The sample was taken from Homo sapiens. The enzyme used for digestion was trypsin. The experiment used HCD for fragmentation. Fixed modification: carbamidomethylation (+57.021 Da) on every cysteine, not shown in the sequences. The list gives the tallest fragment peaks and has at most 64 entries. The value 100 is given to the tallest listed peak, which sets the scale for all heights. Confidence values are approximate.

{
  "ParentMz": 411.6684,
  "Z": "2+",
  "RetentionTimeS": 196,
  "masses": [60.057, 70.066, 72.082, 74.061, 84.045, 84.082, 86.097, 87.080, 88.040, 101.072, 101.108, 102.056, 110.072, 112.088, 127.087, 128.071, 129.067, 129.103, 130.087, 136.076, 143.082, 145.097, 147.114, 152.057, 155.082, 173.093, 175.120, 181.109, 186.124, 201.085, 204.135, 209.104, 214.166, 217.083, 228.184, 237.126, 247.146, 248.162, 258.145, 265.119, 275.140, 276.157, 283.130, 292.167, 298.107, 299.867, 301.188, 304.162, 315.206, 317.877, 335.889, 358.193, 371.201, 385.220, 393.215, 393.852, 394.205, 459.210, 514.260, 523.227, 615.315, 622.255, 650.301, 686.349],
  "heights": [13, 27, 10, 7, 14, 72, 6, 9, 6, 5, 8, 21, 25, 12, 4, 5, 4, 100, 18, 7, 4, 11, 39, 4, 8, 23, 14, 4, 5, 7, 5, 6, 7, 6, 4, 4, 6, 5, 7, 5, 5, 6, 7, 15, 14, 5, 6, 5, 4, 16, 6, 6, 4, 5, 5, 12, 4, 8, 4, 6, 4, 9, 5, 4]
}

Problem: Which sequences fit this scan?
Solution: AEADCEK
P(correct): 85%
Competing matches: n/a

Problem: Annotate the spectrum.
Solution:
m/z 129.103: y1-H2O
m/z 84.082: imm(K-NH3)
m/z 147.114: y1
m/z 173.093: a2
m/z 102.056: imm(E)
m/z 130.087: y1-NH3
m/z 84.045: imm(E-H2O)
m/z 622.255: y5
m/z 101.108: imm(K)
m/z 258.145: y2-H2O
m/z 201.085: b2
m/z 88.040: imm(D)
m/z 276.157: y2

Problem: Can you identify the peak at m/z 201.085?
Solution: mz=201.085; ion=b2; description=the first 2 residues (AE), charge 1+

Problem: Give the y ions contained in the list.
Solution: y1, y2 and y5.

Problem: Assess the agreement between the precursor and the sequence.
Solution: theoretical_mz=411.6685; error=-0.3 ppm.